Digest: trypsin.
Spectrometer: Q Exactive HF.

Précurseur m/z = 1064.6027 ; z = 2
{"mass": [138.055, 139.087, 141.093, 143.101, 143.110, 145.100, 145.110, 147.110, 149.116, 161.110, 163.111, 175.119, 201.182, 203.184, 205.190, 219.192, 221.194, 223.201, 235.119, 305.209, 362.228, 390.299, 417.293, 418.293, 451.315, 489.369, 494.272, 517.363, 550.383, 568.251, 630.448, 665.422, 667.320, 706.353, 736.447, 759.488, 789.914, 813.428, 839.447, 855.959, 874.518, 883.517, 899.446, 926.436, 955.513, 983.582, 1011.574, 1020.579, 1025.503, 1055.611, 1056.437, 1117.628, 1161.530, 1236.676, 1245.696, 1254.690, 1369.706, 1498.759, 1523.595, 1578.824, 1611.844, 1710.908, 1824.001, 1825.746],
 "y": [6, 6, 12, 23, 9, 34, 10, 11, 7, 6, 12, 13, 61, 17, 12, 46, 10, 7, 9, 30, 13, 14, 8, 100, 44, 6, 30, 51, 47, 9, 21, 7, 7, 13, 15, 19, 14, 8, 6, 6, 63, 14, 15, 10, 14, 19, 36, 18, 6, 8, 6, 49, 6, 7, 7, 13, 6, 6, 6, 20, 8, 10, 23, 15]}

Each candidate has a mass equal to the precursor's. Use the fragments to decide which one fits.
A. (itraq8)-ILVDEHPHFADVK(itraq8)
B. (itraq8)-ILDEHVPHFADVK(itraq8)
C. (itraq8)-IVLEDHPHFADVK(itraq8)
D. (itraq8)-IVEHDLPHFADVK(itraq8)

C

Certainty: 99%
Interpreted peaks:
418.293 b1
874.518 b5
517.363 b2
1117.628 y7
550.383 y2
451.315 y1
1011.574 b6
630.448 b3
1578.824 b11
759.488 b4
983.582 a6
1020.579 y6
736.447 y4
883.517 y5
390.299 a1
789.914 b11^2
1254.690 y8
1710.908 y12
235.119 HP internal
568.251 PHFAD internal
1055.611 p-18^2
1611.844 y11
665.422 y3
1236.676 y8-18
667.320 PHFADV internal
1245.696 b8
489.369 a2
1369.706 y9
1498.759 y10
839.447 b12^2
855.959 y12^2